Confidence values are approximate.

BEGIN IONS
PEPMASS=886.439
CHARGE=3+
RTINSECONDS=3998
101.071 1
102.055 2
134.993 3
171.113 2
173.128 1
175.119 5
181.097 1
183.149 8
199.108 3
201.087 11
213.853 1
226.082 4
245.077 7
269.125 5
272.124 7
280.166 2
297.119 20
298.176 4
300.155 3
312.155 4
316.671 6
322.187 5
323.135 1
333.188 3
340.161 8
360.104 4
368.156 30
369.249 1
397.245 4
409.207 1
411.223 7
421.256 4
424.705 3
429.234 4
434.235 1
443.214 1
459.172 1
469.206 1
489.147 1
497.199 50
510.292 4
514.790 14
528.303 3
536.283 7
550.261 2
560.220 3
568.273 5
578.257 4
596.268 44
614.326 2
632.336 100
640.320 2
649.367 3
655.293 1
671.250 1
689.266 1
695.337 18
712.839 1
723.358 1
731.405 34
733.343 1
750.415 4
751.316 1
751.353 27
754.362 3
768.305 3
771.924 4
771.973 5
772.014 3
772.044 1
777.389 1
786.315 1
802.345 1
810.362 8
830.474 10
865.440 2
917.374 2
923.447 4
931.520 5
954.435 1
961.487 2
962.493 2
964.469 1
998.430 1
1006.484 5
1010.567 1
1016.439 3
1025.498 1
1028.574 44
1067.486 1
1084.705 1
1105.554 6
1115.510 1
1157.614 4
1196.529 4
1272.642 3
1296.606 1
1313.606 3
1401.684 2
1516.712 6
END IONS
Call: Q[Deamidated]NAAEVVDLTVDEDEPTVVPTTSAR
Confidence: fairly high
Next best: QNAAEVVDLTVDEDEPTVVPTTSAR via the M+1 peak [very low]
Modified residues: deamidation on Q1; Molecular formula: C111H181N29O46; Share of listed intensity explained: 72%; From protein: E3 ubiquitin-protein ligase Arkadia (RNF111, Q6ZNA4); Protein positions: 377-401; Species: Homo sapiens; Neutral mass: 2656.295 Da
What each peak is under the best match: y1 +R at 175.119 | y3 +SA at 333.188 | y4 +T at 434.235 | y6 +PT at 632.336 | y6(2+) at 316.671 | y7 +V at 731.405 | y8 +V at 830.474 | y9 +T at 931.520 | y10 +P at 1028.574 | y10(2+) at 514.790 | y11 +E at 1157.614 | y12 +D at 1272.642 | y13 +E at 1401.684 | y14 +D at 1516.712 | y6-18 at 614.326 | y10-18 at 1010.567 | y18-17(2+) at 964.469 | b2-18 at 226.082 | b3-18 at 297.119 | b4-18 at 368.156 | b5-18 at 497.199 | b6-18 at 596.268 | b7-18 at 695.337 | b8-18 at 810.362 | b9-18 at 923.447 | a1 at 102.055 | PT-28 internal at 171.113 | PT-18 internal at 181.097 | PT internal at 199.108 | AE internal at 201.087 | DE internal at 245.077 | AAE internal at 272.124 | PTV-18 internal at 280.166 | PTV internal at 298.176 | AEV internal at 300.155 | DED internal at 360.104 | PTVV internal at 397.245 | VDLT internal at 429.234 | EVVD internal at 443.214 | VDED internal at 459.172 | DEDE internal at 489.147

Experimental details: Sampled organism(s): Homo sapiens. The study maps SUMOylation sites across the human proteome with a K0-SUMO enrichment strategy and examines co-modification with phosphorylation. U2OS cells were analysed in four replicates under control conditions and, as indicated by the CI label, after inhibition of cyclin-dependent kinases. Each sample was measured unfractionated and as seven fractions. Experimental condition: strain: U2OS; material: cells; extract: SUMO-modified peptides enriched; method: Q Exactive HF, fractionated; fraction: fraction 2. The peptides result from digestion with trypsin. MS/MS fragmentation: HCD.